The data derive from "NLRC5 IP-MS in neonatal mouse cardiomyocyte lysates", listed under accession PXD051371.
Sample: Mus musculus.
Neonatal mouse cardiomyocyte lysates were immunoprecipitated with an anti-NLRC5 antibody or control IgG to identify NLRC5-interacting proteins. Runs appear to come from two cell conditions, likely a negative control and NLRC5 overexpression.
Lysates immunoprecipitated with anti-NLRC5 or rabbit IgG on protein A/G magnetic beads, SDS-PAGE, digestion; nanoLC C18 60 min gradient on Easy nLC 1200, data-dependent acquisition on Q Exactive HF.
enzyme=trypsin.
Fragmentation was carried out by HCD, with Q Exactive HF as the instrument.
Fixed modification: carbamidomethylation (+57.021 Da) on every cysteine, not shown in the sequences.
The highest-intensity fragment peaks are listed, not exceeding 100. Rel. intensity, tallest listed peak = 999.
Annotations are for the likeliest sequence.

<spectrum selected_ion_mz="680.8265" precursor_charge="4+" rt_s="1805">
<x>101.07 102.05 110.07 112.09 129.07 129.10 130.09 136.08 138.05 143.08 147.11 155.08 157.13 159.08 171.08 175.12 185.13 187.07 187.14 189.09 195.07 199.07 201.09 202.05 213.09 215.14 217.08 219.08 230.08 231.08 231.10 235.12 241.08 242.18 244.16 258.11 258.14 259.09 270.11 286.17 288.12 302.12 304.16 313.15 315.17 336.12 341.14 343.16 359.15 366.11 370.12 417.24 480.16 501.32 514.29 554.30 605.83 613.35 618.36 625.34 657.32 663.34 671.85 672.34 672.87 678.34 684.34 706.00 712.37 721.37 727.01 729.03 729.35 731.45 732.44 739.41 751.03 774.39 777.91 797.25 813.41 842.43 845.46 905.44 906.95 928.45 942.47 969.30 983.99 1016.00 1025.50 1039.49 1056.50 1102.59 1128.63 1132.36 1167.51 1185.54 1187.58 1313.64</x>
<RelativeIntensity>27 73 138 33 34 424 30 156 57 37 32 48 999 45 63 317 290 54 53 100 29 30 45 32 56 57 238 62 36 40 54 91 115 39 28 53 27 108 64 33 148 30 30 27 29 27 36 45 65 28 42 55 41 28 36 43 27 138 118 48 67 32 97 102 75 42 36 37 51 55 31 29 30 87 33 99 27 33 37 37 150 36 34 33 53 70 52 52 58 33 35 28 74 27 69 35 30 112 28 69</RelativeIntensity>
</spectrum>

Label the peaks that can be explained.
175.12 [y1 +R] | 304.16 [y2 +E] | 417.24 [y3 +L] | 554.30 [y4 +H] | 625.34 [y5 +A] | 712.37 [y6 +S] | 813.41 [y7 +T] | 928.45 [y8 +D] | 1056.50 [y9 +Q] | 1185.54 [y10 +E] | 1313.64 [y11 +K] | 657.32 [y11(2+)] | 721.37 [y12(2+) +K] | 777.91 [y13(2+) +L] | 842.43 [y14(2+) +E] | 906.95 [y15(2+) +E] | 942.47 [y16(2+) +A] | 1016.00 [y17(2+) +M[Oxidation]] | 185.13 [b2 +AI] | 286.17 [b3 +T] | 1039.49 [y9-17] | 1167.51 [y10-18] | 983.99 [y17-64(2+)] | 157.13 [a2] | 258.11 [DAA internal] | 270.11 [TDA-18 internal] | 288.12 [TDA internal] | 359.15 [TDAA internal] | 366.11 [AM[Oxidation]M[Oxidation] internal] | 514.29 [KKEQ internal] | 101.07 [Imm-Q] | 102.05 [Imm-E] | 110.07 [Imm-H] | 112.09 [Imm-R-17]

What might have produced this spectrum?
AITDAAM[Oxidation]M[Oxidation]AEELKKEQDTSAHLER
Confidence: confident

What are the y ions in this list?
y1, y2, y3, y4, y5, y6, y7, y8, y9, y10, y11, y12, y13, y14, y15, y16 and y17.

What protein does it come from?
Myosin-2 (Myh2, G3UW82), residues 1765 to 1788 (not unique: other genes encoding it, 8).

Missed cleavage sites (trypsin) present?
Yes, 2: after K13 and K14.